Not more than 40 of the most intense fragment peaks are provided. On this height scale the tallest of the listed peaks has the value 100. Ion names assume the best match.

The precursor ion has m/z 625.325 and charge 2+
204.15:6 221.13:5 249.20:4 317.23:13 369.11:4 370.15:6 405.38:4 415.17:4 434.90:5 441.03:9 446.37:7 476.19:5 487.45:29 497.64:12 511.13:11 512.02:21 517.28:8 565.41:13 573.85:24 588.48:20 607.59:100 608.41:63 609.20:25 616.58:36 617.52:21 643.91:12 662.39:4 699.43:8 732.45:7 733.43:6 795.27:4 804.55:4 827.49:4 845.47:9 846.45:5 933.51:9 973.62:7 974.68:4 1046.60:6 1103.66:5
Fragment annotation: y(2) +GK 204.15, y(8) 845.47, b(4) 405.38, b(10) 1046.60, y(8)-H2O 827.49, precursor-H2O(2+) 616.58, y(8)+i 846.45
Match: AGFEIS(+27.99)VEKGGK, 0.90
Mods: formylation on S6
Chemical formula: C55H88N14O19
Theoretical neutral mass: 1248.6350 Da
Share of listed intensity explained: 13%
Bonds covered: 2 of 11
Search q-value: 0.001
From protein: Ataxin-10 homolog (CTR86, P25355)
Position in protein: 529-540
Species: Saccharomyces cerevisiae
Precursor neutral mass: 1248.635 Da
Residues whose order the peaks leave open: A1-E4, I5-G10, G11-K12

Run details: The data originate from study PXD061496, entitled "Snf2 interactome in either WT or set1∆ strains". Sample: Saccharomyces cerevisiae. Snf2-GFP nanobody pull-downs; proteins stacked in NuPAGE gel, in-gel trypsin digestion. Conditions of this sample: material: Snf2-GFP affinity purification; extract: GFP nanobody pull-down, in-gel trypsin digest. Proteins were cut into peptides with trypsin. Measurements were performed with Orbitrap Fusion as the instrument. Fragment m/z values are accurate only to about 0.5.